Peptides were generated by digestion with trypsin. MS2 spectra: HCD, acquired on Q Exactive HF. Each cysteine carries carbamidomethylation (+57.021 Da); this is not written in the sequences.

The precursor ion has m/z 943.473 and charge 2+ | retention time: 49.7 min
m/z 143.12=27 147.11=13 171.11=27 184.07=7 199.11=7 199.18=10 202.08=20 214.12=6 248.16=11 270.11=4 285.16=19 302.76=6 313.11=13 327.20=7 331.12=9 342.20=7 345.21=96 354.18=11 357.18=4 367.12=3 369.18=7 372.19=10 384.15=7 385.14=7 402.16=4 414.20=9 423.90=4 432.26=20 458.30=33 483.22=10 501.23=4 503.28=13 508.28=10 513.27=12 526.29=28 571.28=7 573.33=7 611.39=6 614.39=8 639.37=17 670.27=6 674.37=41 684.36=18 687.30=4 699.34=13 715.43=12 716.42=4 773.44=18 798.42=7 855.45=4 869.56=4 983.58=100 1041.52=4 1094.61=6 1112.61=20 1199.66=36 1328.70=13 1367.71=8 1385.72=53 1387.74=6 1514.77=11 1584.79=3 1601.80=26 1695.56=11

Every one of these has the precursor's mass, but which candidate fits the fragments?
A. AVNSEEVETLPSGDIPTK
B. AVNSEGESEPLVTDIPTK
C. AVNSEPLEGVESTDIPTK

The answer is AVNSEGESEPLVTDIPTK, option B. Totals of matched b and y ions: 12 for A, 19 for B and 13 for C.

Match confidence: confident, 99%
Assigned peaks: a2 143.12, y1 147.11, b2 171.11, internal-NS-H2O 184.07, internal-PT 199.11, internal-NS 202.08, internal-VN 214.12, y2 248.16, b3 285.16, internal-NSE-H2O 313.11, y3-H2O 327.20, internal-NSE 331.12, y3 345.21, b4-H2O 354.18, b4 372.19, y4 458.30, b5-H2O 483.22, b5 501.23, internal-PLVTD 526.29, y5 573.33, internal-PLVTDI 639.37, b7-NH3 670.27, y6 674.37, y13-H2O^2 684.36, b7 687.30, y7 773.44, y9 983.58, y10-H2O 1094.61, y10 1112.61, y11 1199.66, y12 1328.70, y13-H2O 1367.71, y13 1385.72, y14 1514.77, y15 1601.80